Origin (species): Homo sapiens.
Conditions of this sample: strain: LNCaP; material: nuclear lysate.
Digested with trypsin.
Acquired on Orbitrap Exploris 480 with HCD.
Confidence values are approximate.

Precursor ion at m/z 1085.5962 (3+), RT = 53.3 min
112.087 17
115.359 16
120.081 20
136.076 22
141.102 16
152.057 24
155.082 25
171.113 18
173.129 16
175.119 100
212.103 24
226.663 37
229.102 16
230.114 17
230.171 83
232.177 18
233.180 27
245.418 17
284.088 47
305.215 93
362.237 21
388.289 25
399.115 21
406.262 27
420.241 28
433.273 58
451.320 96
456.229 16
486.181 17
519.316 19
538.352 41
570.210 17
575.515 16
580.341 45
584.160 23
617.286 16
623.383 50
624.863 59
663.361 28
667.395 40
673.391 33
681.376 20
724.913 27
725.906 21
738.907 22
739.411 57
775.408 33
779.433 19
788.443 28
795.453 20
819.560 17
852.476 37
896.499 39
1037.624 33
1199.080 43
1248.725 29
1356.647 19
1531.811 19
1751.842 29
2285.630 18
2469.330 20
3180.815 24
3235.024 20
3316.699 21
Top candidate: (tmtpro)-GNK(tmtpro)EPNPMVQLSIQDVTQESK(tmtpro) 0.99
Modifications: a TMTpro tag on the N-terminus, a TMTpro tag on K3 and a TMTpro tag on K21; Formula: C122[13C]21H239N31[15N]6O45S; Precursor mass error: -4.0 ppm; Protein's organism: Homo sapiens; Precursor neutral mass: 3253.767 Da; Order not shown by the fragments: N2-E4, P5-N6, L11-V16
Marked peaks:
| m/z | ion |
|---|---|
| 305.22 | intact tag |
| 362.24 | b1+ |
| 451.32 | y1+ |
| 456.23 | internal-PMVQ |
| 519.32 | b4++ |
| 538.35 | y2+ |
| 624.86 | b6++ |
| 667.40 | y3+ |
| 673.39 | b7++ |
| 738.91 | b8++ |
| 779.43 | b9-H2O++ |
| 788.44 | b9++ |
| 795.45 | y4+ |
| 852.48 | b10++ |
| 896.50 | y5+ |
| 1037.62 | b4+ |
| 1248.73 | b6+ |